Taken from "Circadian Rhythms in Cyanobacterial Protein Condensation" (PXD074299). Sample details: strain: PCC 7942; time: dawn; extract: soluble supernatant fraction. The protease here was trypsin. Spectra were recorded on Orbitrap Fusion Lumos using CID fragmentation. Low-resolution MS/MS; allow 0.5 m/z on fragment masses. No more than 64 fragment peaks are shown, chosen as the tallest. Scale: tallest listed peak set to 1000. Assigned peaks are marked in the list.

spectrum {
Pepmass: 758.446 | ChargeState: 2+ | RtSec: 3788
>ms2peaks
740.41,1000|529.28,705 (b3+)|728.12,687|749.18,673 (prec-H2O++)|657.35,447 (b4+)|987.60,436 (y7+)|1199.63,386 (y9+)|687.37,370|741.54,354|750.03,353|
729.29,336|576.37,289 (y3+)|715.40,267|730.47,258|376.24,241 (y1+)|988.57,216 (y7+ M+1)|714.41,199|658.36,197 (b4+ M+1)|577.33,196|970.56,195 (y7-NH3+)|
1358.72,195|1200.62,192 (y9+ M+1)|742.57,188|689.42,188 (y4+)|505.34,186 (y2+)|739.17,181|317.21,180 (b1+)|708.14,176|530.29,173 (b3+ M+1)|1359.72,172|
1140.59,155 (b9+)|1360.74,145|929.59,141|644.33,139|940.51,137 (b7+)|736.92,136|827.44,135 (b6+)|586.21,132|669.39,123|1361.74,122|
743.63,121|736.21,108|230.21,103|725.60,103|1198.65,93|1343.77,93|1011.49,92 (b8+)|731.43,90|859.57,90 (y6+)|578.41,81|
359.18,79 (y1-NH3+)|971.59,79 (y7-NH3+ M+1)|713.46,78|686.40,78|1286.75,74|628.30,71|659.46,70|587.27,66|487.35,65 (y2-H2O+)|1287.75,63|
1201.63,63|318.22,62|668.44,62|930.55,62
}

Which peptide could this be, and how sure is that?
[+229.1629]-SPDQVALAEK[+229.1629] (0.99)

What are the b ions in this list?
b1, b3, b4, b6, b7, b8 and b9.

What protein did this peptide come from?
Uncharacterized protein (Synpcc7942_1875, Q31M14), residues 116 to 125.

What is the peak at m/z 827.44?
At m/z 827.44: b6+, corresponding to the first 6 residues (SPDQVA), charge 1+.